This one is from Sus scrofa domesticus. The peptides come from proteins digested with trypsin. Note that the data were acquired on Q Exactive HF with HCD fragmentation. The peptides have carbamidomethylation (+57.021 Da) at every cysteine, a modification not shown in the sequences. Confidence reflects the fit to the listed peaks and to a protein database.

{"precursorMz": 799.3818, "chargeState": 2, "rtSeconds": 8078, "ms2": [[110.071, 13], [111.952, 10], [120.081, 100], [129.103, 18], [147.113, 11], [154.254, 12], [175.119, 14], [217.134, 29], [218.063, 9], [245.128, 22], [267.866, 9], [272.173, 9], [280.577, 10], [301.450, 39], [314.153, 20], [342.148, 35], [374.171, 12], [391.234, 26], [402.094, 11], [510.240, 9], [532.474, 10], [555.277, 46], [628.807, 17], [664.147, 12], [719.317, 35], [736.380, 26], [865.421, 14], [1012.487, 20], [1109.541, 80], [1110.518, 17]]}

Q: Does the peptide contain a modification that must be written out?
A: Yes, it is modified: cyclisation to pyroglutamate on the N-terminus.

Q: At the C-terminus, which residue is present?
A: K, lysine.

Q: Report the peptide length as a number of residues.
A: Residues: 13.

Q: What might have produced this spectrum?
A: [Gln->pyro-Glu]-QMVFPFECGKPFK
Confidence in the match: very high, 99%
Runners-up: none close

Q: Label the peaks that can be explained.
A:
- imm F, 120.081
- y1-H2O, 129.103
- y1, 147.113
- int. FP-CO, 217.134
- int. FP, 245.128
- a3, 314.153
- b3, 342.148
- int. PFE, 374.171
- y3, 391.234
- y9(2+), 555.277
- y10(2+), 628.807
- int. PFECGK, 719.317
- y6, 736.380
- y7, 865.421
- y8, 1012.487
- y9, 1109.541

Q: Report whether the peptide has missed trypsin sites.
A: Missed sites: 0.

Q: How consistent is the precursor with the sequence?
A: The calculated m/z comes out at 799.3807, for an error of +1.3 ppm.